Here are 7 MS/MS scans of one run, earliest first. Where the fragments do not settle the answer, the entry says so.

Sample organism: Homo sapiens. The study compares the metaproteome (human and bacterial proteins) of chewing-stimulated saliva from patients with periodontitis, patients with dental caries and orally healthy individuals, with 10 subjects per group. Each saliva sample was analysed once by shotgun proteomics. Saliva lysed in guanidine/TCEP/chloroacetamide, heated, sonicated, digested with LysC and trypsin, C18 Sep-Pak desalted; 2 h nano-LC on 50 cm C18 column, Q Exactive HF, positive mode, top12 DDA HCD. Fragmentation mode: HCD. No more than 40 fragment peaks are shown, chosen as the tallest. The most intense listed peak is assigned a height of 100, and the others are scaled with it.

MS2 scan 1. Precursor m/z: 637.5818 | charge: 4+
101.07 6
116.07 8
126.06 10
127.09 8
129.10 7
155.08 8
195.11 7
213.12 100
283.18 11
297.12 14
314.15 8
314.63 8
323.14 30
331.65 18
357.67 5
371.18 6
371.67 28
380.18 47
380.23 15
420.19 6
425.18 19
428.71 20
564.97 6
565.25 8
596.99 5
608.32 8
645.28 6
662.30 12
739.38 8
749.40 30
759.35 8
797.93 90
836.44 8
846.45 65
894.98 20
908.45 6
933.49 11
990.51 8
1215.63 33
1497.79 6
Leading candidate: EQPLPPPPPPPPPPQQQQQQQPP (0.60)
Precursor neutral mass: 2546.298 Da
Annotated peaks: 116.07 -> y(1), 213.12 -> y(2), 195.11 -> y(2)-18, 101.07 -> Q immonium

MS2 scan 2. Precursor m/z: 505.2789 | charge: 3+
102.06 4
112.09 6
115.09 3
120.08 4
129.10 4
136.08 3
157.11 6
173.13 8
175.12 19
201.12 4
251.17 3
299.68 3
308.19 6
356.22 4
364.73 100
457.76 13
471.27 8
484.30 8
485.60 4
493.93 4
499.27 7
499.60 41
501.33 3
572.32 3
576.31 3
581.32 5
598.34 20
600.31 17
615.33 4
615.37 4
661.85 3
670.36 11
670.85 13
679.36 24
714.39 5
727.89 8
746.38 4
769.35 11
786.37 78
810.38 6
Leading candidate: RQSVEADINGLRR (0.99)
Precursor mass error: +1.8 ppm
Precursor neutral mass: 1512.815 Da
Order not fixed by the main ion series: S3-V4, A6-D7, G10-R12
Annotated peaks: 175.12 -> y(1), 501.33 -> y(4), 251.17 -> y(4)^2+, 615.37 -> y(5), 308.19 -> y(5)^2+, 364.73 -> y(6)^2+, 457.76 -> y(8)^2+, 615.33 -> y(11)^2+, 679.36 -> y(12)^2+, 471.27 -> b(4), 600.31 -> b(5), 786.37 -> b(7), 670.36 -> b(12)^2+, 157.11 -> y(1)-18, 484.30 -> y(4)-17, 598.34 -> y(5)-17, 299.68 -> y(5)-17^2+, 356.22 -> y(6)-17^2+, 670.85 -> y(12)-17^2+, 769.35 -> b(7)-17, 661.85 -> b(12)-17^2+, 572.32 -> a(5), 499.27 -> precursor-18^3+, 499.60 -> precursor-17^3+, 102.06 -> E immonium, 112.09 -> R-17 immonium

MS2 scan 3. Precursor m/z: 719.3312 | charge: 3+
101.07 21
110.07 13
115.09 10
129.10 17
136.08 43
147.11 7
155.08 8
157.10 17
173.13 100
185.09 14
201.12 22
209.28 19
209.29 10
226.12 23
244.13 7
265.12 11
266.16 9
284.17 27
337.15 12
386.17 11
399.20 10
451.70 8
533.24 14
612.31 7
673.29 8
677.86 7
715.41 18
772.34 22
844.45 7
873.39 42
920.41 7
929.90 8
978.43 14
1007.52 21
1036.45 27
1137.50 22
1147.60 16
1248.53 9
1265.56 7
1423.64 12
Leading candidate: TVPSSNFGTQTYTC(cam)NVDHK (0.99)
Precursor mass error: +3.6 ppm
Protein match: Immunoglobulin heavy constant gamma 2 (IGHG2, P01859)
Protein positions: 70-88
Precursor neutral mass: 2154.972 Da
Order not fixed by the main ion series: T1-V2, S4-F7, G8-T9, N15-V16
Annotated peaks: 147.11 -> y(1), 284.17 -> y(2), 399.20 -> y(3), 612.31 -> y(5), 772.34 -> y(6), 873.39 -> y(7), 1036.45 -> y(8), 1137.50 -> y(9), 1265.56 -> y(10), 1423.64 -> y(12), 929.90 -> y(16)^2+, 978.43 -> y(17)^2+, 201.12 -> b(2), 129.10 -> y(1)-18, 266.16 -> y(2)-18, 1248.53 -> y(10)-17, 173.13 -> a(2), 157.10 -> int(PS-28), 185.09 -> int(PS), 265.12 -> int(TY), 386.17 -> int(PSSN), 533.24 -> int(PSSNF), 101.07 -> Q immonium, 110.07 -> H immonium, 136.08 -> Y immonium

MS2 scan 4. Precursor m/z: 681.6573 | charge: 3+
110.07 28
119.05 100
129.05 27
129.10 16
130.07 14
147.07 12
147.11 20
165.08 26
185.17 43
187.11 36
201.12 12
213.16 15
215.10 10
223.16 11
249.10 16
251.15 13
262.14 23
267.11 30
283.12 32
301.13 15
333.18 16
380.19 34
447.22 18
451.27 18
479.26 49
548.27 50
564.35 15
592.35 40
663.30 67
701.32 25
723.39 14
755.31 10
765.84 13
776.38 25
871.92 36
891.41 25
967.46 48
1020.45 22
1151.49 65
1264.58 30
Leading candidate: (carb)-EKVIEHIMEDLDTNADK (0.70); or EK(carb)VIEHIMEDLDTNADK (0.20)
Protein match: Protein S100-A9 (S100A9, P06702)
Protein positions: 56-72
Precursor neutral mass: 2041.950 Da
Annotated peaks (best match): 147.11 -> y(1), 262.14 -> y(2), 333.18 -> y(3), 447.22 -> y(4), 548.27 -> y(5), 663.30 -> y(6), 776.38 -> y(7), 891.41 -> y(8), 1020.45 -> y(9), 1151.49 -> y(10), 1264.58 -> y(11), 701.32 -> y(12)^2+, 765.84 -> y(13)^2+, 871.92 -> y(15)^2+, 129.10 -> y(1)-18, 185.17 -> int(VI-28), 213.16 -> int(VI), 223.16 -> int(HI-28), 249.10 -> int(EH-18), 251.15 -> int(HI), 267.11 -> int(EH), 380.19 -> int(IEH), 479.26 -> int(VIEH), 110.07 -> H immonium

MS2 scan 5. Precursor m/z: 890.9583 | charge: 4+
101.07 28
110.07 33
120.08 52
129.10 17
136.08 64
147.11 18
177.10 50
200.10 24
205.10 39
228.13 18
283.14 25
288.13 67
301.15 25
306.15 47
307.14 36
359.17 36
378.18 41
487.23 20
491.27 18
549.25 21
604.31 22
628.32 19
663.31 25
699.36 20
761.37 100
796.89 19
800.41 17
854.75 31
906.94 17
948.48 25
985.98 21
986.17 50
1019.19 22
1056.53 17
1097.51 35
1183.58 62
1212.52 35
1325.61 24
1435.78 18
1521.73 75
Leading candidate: GFTAQVIILNHPGQISAGYAPVLDC(cam)HTAHIAC(cam)K as its M+1 isotope (0.90)
Protein match: Elongation factor 1-alpha 1 (EEF1A1, P68104)
Protein positions: 339-371
Precursor neutral mass: 3559.804 Da (M+1 peak)
Order not fixed by the main ion series: G1-F2, A4-Q5, I8-H11, P12-A17, G18-Y19, P21-V22, C25-H26
Annotated peaks: 147.11 -> y(1), 307.14 -> y(2), 378.18 -> y(3), 491.27 -> y(4), 628.32 -> y(5), 699.36 -> y(6), 800.41 -> y(7), 1097.51 -> y(9), 549.25 -> y(9)^2+, 1212.52 -> y(10), 1325.61 -> y(11), 663.31 -> y(11)^2+, 1521.73 -> y(13), 761.37 -> y(13)^2+, 796.89 -> y(14)^2+, 906.94 -> y(16)^2+, 1183.58 -> y(22)^2+, 948.48 -> y(26)^3+, 986.17 -> y(27)^3+, 1019.19 -> y(28)^3+, 205.10 -> b(2), 306.15 -> b(3), 604.31 -> b(6), 129.10 -> y(1)-18, 288.13 -> b(3)-18, 359.17 -> b(4)-18, 487.23 -> b(5)-18, 177.10 -> a(2), 200.10 -> int(AQ), 228.13 -> int(QV), 283.14 -> int(PGQ), 301.15 -> int(TAQ), 101.07 -> Q immonium, 110.07 -> H immonium, 120.08 -> F immonium, 136.08 -> Y immonium

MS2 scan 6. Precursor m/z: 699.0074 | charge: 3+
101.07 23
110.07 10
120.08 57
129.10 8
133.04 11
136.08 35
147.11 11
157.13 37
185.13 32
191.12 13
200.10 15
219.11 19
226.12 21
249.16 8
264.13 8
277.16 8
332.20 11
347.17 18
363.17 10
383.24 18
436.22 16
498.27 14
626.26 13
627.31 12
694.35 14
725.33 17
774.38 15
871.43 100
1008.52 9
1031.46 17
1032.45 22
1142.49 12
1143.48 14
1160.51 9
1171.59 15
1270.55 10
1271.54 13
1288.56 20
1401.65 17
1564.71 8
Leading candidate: IAFAQYLQQ(deam)C(cam)PFEDHVK (0.95)
Precursor mass error: +5.9 ppm
Protein match: Albumin (ALB, P02768)
Protein positions: 49-65
Precursor neutral mass: 2094.000 Da
Order not fixed by the main ion series: I1-A2, A4-Q5, H15-V16
Annotated peaks: 147.11 -> y(1), 383.24 -> y(3), 498.27 -> y(4), 627.31 -> y(5), 774.38 -> y(6), 871.43 -> y(7), 436.22 -> y(7)^2+, 1031.46 -> y(8), 1160.51 -> y(9), 1288.56 -> y(10), 1401.65 -> y(11), 1564.71 -> y(12), 185.13 -> b(2), 332.20 -> b(3), 694.35 -> b(6), 129.10 -> y(1)-18, 1142.49 -> y(9)-18, 1143.48 -> y(9)-17, 1270.55 -> y(10)-18, 1271.54 -> y(10)-17, 157.13 -> a(2), 191.12 -> int(AF-28), 200.10 -> int(AQ), 219.11 -> int(AF), 249.16 -> int(YL-28), 277.16 -> int(YL), 347.17 -> int(FAQ), 363.17 -> int(AQY), 626.26 -> int(PFEDH), 725.33 -> int(PFEDHV), 101.07 -> Q immonium, 110.07 -> H immonium, 120.08 -> F immonium, 133.04 -> C(cam) immonium, 136.08 -> Y immonium

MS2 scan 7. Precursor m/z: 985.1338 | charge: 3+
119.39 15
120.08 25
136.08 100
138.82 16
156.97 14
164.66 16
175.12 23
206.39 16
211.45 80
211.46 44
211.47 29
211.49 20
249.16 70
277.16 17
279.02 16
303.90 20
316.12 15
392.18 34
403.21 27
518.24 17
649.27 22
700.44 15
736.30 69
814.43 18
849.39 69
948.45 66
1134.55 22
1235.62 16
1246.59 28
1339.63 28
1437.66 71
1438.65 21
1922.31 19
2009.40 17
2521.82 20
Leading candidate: LYDAELSQMQSHISDTSVVLSMDNNR (0.90)
Precursor mass error: +6.8 ppm
Protein match: Keratin, type II cytoskeletal 3 (KRT3, P12035)
Protein positions: 338-363
Precursor neutral mass: 2952.380 Da
Order not fixed by the main ion series: L1-Y2, A4-I13, S14-D15, S17-V18
Annotated peaks: 175.12 -> y(1), 403.21 -> y(3), 518.24 -> y(4), 649.27 -> y(5), 736.30 -> y(6), 849.39 -> y(7), 948.45 -> y(8), 1134.55 -> y(10), 1235.62 -> y(11), 1437.66 -> y(13), 277.16 -> b(2), 392.18 -> b(3), 249.16 -> a(2), 316.12 -> int(DAE), 136.08 -> Y immonium